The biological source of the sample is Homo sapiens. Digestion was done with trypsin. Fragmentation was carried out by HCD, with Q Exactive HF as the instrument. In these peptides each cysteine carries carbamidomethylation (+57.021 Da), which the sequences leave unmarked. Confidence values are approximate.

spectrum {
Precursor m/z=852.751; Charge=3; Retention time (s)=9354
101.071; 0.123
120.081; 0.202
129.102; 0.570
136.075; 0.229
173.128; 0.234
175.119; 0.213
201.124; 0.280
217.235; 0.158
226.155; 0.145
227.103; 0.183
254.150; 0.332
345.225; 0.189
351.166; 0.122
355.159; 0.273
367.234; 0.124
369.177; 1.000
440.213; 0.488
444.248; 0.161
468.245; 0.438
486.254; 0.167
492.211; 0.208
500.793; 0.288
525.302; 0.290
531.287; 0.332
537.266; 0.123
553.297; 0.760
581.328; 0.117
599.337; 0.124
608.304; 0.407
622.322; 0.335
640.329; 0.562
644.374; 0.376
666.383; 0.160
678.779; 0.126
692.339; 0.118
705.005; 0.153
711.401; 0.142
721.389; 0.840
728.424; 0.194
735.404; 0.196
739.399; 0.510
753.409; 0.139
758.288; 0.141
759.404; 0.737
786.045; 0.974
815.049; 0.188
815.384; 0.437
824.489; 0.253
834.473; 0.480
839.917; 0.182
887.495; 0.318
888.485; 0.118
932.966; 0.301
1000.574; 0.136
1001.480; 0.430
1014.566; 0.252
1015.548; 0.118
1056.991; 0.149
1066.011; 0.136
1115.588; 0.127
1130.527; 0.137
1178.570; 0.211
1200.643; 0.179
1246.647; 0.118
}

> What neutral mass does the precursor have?
Neutral mass = 3 × (m/z − 1.00728) = 2555.231 Da.

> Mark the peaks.
101.071 imm Q, 120.081 imm F, 173.128 a2, 175.119 y1, 201.124 b2, 345.225 y3, 355.159 internal-PEQ, 444.248 y8²⁺, 486.254 internal-EDLK, 500.793 y9²⁺, 531.287 y5, 537.266 b5-H2O, 644.374 y6, 692.339 b6, 759.404 y7, 786.045 y20³⁺, 839.917 y15²⁺, 887.495 y8, 932.966 y16²⁺, 1000.574 y9, 1001.480 y17²⁺, 1056.991 y18-NH3²⁺, 1115.588 y10, 1178.570 y20²⁺

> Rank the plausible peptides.
ISPEQHWDFTAEDLKDLGEIGR [confident, 99%]